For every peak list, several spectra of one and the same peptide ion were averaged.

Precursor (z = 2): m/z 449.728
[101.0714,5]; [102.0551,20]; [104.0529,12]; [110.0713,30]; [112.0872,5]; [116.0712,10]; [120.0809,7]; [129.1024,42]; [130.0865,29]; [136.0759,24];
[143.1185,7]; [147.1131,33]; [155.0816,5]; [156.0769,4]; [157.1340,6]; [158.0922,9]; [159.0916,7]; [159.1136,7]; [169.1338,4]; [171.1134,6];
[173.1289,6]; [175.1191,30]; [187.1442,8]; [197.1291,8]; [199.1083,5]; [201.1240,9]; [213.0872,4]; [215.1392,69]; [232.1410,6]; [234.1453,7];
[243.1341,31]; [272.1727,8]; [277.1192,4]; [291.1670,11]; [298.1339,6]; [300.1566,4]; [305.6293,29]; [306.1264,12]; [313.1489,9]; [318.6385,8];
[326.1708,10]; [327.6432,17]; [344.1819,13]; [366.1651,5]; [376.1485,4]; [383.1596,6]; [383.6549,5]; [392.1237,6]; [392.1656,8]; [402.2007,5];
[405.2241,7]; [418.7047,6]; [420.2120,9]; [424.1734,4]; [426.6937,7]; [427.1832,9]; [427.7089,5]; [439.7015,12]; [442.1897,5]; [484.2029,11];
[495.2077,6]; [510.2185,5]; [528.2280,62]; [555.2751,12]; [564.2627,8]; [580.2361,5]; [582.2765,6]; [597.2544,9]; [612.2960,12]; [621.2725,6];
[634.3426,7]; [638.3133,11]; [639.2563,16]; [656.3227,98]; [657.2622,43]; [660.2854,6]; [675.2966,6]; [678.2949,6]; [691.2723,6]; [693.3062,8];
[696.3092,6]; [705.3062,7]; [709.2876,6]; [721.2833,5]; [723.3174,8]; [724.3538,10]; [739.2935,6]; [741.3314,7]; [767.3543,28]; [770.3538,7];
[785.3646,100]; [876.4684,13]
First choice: LETIEGSK and a sodium ion in place of a proton (+21.982 Da), position not fixed by the fragments
Confidence: 80%
Alternatives: LETLEGSK plus a sodium ion in place of a proton (+21.982 Da), site not determined, probability 20%
Explained peaks (top candidate): 785.36 = y7, 656.32 = y6, 215.14 = a2, 129.10 = y1-H2O, 147.11 = y1, 243.13 = b2, 130.09 = y1-NH3, 767.35 = y7-H2O, 102.06 = immonium E, 344.18 = b3, 555.28 = y5, 638.31 = y6-H2O, 291.17 = y3, 326.17 = b3-H2O, 234.15 = y2, 495.21 = internal ETIE[+21.9819], 366.17 = internal TIE[+21.9819], 442.19 = y4, 213.09 = y4-NH3++

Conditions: Sample organism: Escherichia coli. Fragmentation type: HCD.